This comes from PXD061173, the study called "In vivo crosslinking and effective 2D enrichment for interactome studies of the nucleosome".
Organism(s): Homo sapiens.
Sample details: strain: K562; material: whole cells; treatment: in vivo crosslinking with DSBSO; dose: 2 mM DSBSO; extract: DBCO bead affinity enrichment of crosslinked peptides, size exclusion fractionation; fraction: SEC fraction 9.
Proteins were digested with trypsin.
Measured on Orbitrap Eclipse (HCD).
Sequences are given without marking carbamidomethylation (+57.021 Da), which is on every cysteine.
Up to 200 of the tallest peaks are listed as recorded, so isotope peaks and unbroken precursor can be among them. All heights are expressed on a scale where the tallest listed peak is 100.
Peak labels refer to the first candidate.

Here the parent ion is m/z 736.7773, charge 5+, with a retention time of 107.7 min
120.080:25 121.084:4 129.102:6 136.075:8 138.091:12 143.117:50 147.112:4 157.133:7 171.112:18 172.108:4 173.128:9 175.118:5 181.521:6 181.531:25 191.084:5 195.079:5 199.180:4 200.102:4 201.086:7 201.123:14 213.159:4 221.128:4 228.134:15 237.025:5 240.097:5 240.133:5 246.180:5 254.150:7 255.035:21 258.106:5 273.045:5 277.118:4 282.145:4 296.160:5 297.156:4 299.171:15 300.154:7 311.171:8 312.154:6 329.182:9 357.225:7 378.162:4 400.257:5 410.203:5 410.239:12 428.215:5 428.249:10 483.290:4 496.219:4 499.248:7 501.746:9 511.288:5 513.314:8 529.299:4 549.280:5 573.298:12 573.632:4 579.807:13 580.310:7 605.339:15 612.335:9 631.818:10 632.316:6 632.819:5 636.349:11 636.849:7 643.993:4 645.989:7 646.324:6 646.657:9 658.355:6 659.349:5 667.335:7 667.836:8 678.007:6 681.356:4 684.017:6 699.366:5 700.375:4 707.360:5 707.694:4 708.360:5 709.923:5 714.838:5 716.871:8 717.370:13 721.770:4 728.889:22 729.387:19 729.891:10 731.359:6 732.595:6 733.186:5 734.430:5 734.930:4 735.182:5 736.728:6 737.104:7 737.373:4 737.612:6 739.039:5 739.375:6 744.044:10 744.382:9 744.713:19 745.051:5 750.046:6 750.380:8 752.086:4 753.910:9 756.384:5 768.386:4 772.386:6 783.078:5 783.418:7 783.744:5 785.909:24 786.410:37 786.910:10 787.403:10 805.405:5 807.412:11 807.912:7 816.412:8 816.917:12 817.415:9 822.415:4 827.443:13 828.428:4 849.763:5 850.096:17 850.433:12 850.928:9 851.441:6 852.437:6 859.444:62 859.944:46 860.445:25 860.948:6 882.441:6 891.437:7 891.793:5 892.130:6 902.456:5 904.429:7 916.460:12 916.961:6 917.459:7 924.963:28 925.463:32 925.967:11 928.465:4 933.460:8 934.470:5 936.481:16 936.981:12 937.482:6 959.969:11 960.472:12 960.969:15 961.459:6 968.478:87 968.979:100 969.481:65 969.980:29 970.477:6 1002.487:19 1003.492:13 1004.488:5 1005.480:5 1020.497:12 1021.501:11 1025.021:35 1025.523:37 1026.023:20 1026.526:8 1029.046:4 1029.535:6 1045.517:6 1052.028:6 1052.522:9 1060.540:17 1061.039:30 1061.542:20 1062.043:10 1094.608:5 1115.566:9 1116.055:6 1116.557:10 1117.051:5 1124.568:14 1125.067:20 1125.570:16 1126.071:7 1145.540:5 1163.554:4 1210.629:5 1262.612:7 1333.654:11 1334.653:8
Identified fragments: 147.112 (y1) | 246.180 (y2) | 300.154 (y7^3+) | 1045.517 (y8) | 579.807 (y9^2+) | 636.349 (y10^2+) | 728.889 (y12^2+) | 785.909 (y13^2+) | 859.444 (y14^2+) | 573.298 (y14^3+) | 924.963 (y15^2+) | 968.478 (y16^2+) | 645.989 (y16^3+) | 1025.021 (y17^2+) | 1060.540 (y18^2+) | 707.360 (y18^3+) | 1124.568 (y19^2+) | 750.046 (y19^3+) | 783.078 (y20^3+) | 849.763 (y22^3+) | 916.460 (y24^3+) | 171.112 (b2) | 228.134 (b3) | 329.182 (b4) | 428.249 (b5) | 529.299 (b6) | 805.405 (b8) | 933.460 (b9) | 1020.497 (b10) | 1262.612 (b12) | 1333.654 (b13) | 129.102 (y1-18) | 1094.608 (y9-64) | 753.910 (y13-64^2+) | 827.443 (y14-64^2+) | 936.481 (y16-64^2+) | 959.969 (y16-17^2+) | 1052.028 (y18-17^2+) | 311.171 (b4-18) | 410.239 (b5-18) | 511.288 (b6-18) | 658.355 (b7-18) | 1002.487 (b10-18) | 1115.566 (b11-18) | 1116.557 (b11-17) | 143.117 (a2) | 400.257 (a5) | 172.108 (int. QA-28) | 173.128 (int. TV-28) | 200.102 (int. QA) | 201.086 (int. EA) | 201.123 (int. TV) | 240.097 (int. EQ-18) | 258.106 (int. EQ) | 277.118 (int. FE) | 299.171 (int. AVQ) | 378.162 (int. TFE) | 428.215 (int. EAVQ) | 120.080 (immonium F) | 121.084 (immonium F iso1) | 573.632 (y14^3+ iso1) | 580.310 (y9^2+ iso1) | 636.849 (y10^2+ iso1) | 646.324 (y16^3+ iso1) | 646.657 (y16^3+ iso2) | 707.694 (y18^3+ iso1) | 729.387 (y12^2+ iso1) | 729.891 (y12^2+ iso2) | 750.380 (y19^3+ iso1) | 783.418 (y20^3+ iso1) | 786.410 (y13^2+ iso1) | 786.910 (y13^2+ iso2) | 859.944 (y14^2+ iso1) | 860.445 (y14^2+ iso2) | 860.948 (y14^2+ iso3) | 925.463 (y15^2+ iso1) | 925.967 (y15^2+ iso2) | 934.470 (b9 iso1) | 936.981 (y16-64^2+ iso1) | 937.482 (y16-64^2+ iso2) | 960.472 (y16-17^2+ iso1) | 960.969 (y16-17^2+ iso2) | 968.979 (y16^2+ iso1) | 969.481 (y16^2+ iso2) | 969.980 (y16^2+ iso3) | 1003.492 (b10-18 iso1) | 1004.488 (b10-18 iso2) | 1021.501 (b10 iso1) | 1025.523 (y17^2+ iso1) | 1026.023 (y17^2+ iso2) | 1026.526 (y17^2+ iso3) | 1052.522 (y18-17^2+ iso1) | 1061.039 (y18^2+ iso1) | 1061.542 (y18^2+ iso2) | 1062.043 (y18^2+ iso3) | 1125.067 (y19^2+ iso1) | 1125.570 (y19^2+ iso2) | 1126.071 (y19^2+ iso3) | 1334.653 (b13 iso1)
Proposed peptide: GIGTVTFEQSIEAVQAISMFNGQLLFDRPM[Oxidation]HVK (confident)
Modifications: oxidation on M30
Formula: C164H259N43O49S2
Calculated monoisotopic mass: 3678.8538 Da
Mass error: -1.0 ppm
Share of listed intensity explained: 68%
Stretches of unproven order: G1-I2, F7-E8, G22-Q23, D27-H31